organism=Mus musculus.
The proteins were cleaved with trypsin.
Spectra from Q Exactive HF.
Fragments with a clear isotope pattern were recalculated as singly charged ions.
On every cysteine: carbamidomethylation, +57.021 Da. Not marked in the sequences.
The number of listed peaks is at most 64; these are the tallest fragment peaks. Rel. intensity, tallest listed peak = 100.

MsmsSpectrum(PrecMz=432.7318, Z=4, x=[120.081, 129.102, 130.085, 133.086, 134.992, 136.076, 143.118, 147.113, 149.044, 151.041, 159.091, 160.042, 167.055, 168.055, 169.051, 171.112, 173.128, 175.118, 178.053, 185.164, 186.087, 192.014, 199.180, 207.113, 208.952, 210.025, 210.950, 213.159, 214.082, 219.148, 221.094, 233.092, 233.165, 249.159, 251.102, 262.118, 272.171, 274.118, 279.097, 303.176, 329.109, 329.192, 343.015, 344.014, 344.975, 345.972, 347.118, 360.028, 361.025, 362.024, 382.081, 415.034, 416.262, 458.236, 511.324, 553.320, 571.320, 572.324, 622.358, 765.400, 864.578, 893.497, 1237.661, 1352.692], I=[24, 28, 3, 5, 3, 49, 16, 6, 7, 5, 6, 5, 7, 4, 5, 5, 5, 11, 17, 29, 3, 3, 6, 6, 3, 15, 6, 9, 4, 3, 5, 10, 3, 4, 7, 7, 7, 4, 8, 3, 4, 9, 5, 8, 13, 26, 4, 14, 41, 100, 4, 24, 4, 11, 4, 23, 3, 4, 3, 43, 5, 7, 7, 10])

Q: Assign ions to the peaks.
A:
y1: 175.118
y2: 303.176
y3: 416.262
y4: 553.320
y6: 765.400
y7: 893.497
y11: 1237.661
y12: 1352.692
b2: 213.159
a2: 185.164
int. DSSG: 347.118
imm Y: 136.076

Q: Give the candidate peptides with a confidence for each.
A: {"VIYDSSGLKPDHIQR": "confident"}